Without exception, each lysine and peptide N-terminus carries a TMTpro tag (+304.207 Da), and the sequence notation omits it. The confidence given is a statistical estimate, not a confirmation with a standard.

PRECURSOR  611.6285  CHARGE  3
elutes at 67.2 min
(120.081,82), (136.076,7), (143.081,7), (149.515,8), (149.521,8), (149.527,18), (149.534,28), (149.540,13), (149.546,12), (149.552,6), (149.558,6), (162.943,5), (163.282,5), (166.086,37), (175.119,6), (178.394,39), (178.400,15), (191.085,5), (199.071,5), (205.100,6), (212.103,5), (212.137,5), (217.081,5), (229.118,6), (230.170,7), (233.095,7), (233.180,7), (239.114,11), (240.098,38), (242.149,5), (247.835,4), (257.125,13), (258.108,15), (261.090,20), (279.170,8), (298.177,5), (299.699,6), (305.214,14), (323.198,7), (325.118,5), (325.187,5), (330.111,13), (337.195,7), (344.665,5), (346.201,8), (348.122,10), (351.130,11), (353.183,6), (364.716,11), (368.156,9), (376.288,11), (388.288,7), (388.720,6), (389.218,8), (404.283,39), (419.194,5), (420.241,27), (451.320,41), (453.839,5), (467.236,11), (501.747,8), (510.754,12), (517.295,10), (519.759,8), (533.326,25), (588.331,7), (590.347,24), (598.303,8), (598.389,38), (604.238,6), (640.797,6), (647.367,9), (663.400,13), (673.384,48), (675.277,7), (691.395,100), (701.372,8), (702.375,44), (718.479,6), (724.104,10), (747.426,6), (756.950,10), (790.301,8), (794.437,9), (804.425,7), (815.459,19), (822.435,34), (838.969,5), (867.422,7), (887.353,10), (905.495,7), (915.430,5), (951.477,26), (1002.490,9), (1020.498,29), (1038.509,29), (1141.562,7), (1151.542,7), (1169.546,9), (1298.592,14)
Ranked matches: {"VEGTMESMEQQLF": "99%"}
PTMs: only the fixed ones | Chemical formula: C72[13C]7H126N16[15N]2O27S2 | Cleavages seen: 11 of 12 | From protein: Vacuolar-sorting protein SNF7 (SNF7, P39929) | Neutral mass: 1831.864 Da | Specificity: one end was not made by the enzyme
Peak annotations: 120.081 [immonium F]; 166.086 [y_1]; 279.170 [y_2]; 305.214 [intact tag]; 330.111 [int(MES-H2O)]; 348.122 [int(MES)]; 376.288 [a_1]; 389.218 [y_3-H2O]; 404.283 [b_1]; 533.326 [b_2]; 590.347 [b_3]; 663.400 [a_4]; 673.384 [b_4-H2O]; 691.395 [b_4]; 794.437 [a_5]; 804.425 [b_5-H2O]; 822.435 [b_5]; 951.477 [b_6]; 1020.498 [b_7-H2O]; 1038.509 [b_7]; 1141.562 [a_8]; 1151.542 [b_8-H2O]; 1169.546 [b_8]; 1298.592 [b_9]

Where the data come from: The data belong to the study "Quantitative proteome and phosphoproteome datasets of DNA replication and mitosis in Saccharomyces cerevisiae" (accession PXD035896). The sample derives from Saccharomyces cerevisiae. Sample details: strain: W303; material: cells; genotype: wild type; medium: YEPD (yeast extract, peptone, glucose); method: TMT isobaric labelling. Proteins were digested with trypsin. Fragmented by HCD.